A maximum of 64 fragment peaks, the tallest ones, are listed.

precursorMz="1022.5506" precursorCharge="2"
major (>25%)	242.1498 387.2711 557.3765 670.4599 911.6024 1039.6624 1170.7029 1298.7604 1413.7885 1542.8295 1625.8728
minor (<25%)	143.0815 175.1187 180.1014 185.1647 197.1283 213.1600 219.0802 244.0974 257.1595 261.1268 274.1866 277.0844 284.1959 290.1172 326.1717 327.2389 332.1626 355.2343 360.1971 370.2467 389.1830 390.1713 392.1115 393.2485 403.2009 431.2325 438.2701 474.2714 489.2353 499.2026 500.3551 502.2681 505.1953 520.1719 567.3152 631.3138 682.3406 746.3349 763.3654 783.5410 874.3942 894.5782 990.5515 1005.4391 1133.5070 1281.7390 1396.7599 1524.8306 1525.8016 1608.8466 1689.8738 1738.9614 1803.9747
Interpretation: AAVLM(ox)EDQMQQLIGLLVR (prob. 99%)
Modified residues: oxidation on M5 | Molecular formula: C88H154N24O27S2 | Precursor error: +0.5 ppm | Intensity explained: 92% | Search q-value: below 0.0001 | Order taken from the database: none
Interpreted peaks: y_1+ at 175.1187 | y_2+ at 274.1866 | y_3+ at 387.2711 | y_4+ at 500.3551 | y_5+ at 557.3765 | y_6+ at 670.4599 | y_7+ at 783.5410 | y_8+ at 911.6024 | y_9+ at 1039.6624 | y_10+ at 1170.7029 | y_11+ at 1298.7604 | y_12+ at 1413.7885 | y_13+ at 1542.8295 | y_14+ at 1689.8738 | b_2+ at 143.0815 | b_3+ at 242.1498 | b_4+ at 355.2343 | b_5+ at 502.2681 | b_6+ at 631.3138 | b_7+ at 746.3349 | b_8+ at 874.3942 | b_9+ at 1005.4391 | y_2-NH3+ at 257.1595 | y_3-NH3+ at 370.2467 | y_8-NH3+ at 894.5782 | y_11-NH3+ at 1281.7390 | y_12-NH3+ at 1396.7599 | y_13-H2O+ at 1524.8306 | y_13-NH3+ at 1525.8016 | y_14-CH4SO+ at 1625.8728 | y_15-CH4SO+ at 1738.9614 | b_5-CH4SO+ at 438.2701 | b_6-CH4SO+ at 567.3152 | b_7-CH4SO+ at 682.3406 | a_4+ at 327.2389 | a_5+ at 474.2714 | parent-CH4SO++ at 990.5515 | int. VL-CO at 185.1647 | int. VL at 213.1600 | int. LM(ox) at 261.1268 | int. M(ox)E at 277.0844 | int. AVL at 284.1959 | int. VLM(ox) at 360.1971 | int. LM(ox)E at 390.1713 | int. M(ox)ED at 392.1115 | int. AVLM(ox) at 431.2325 | int. VLM(ox)E at 489.2353 | int. LM(ox)ED at 505.1953 | int. M(ox)EDQ at 520.1719

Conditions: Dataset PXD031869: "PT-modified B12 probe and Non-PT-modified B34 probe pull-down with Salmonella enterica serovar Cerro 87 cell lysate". The sample material stems from Salmonella enterica subsp. enterica serovar Cerro. Experimental condition: strain: Cerro 87; material: cell lysate pull-down; medium: LB; treatment: PT-modified DNA probe B12 pull-down. The proteins underwent trypsin digestion. Tandem mass spectra were obtained on Q Exactive.